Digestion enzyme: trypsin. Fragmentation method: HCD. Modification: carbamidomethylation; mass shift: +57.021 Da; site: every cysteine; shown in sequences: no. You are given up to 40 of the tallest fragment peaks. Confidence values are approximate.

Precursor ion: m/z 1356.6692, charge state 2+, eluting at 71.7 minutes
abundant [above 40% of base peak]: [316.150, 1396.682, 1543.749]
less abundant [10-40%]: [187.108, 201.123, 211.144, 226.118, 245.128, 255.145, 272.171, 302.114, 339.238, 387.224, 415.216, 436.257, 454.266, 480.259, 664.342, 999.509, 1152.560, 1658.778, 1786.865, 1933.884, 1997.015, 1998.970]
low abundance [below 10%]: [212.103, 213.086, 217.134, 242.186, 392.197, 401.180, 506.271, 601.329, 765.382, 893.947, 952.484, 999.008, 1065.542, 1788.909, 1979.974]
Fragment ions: 272.171 [y2 +PR], 506.271 [y4 +SF], 664.342 [y6 +SA], 1065.542 [y10], 1152.560 [y11 +S], 1396.682 [y13 +PF], 1543.749 [y14 +F], 1658.778 [y15 +D], 1786.865 [y16 +K], 893.947 [y16++], 1997.015 [y18 +PL], 999.008 [y18++], 201.123 [b2 +SL], 316.150 [b3 +D], 415.216 [b4 +V], 255.145 [y2-NH3], 1979.974 [y18-NH3], 387.224 [a4], 211.144 [internal PL], 213.086 [internal DP], 217.134 [internal FP-CO], 242.186 [internal LK], 245.128 [internal FP], 302.114 [internal WD], 339.238 [internal PLK], 392.197 [internal FPF], 401.180 [internal DVW], 454.266 [internal DPLK], 601.329 [internal PLKDF], 999.509 [y18++ iso1]
Top hit: SLDVWDPLKDFPFSNSSLSASFPR (prob. 0.99)
PTMs: none | Formula: C125H182N30O38 | Calculated mass: 2711.3231 Da | Precursor mass error: +0.3 ppm | Explained intensity: 83% | Neutral mass: 2711.324 Da | Peptide ends: one end was not made by the enzyme | Stretches of unproven order: S1-L2, W5-D6, P7-L8, P12-F13, N15-L18, S19-A20, S21-F22, P23-R24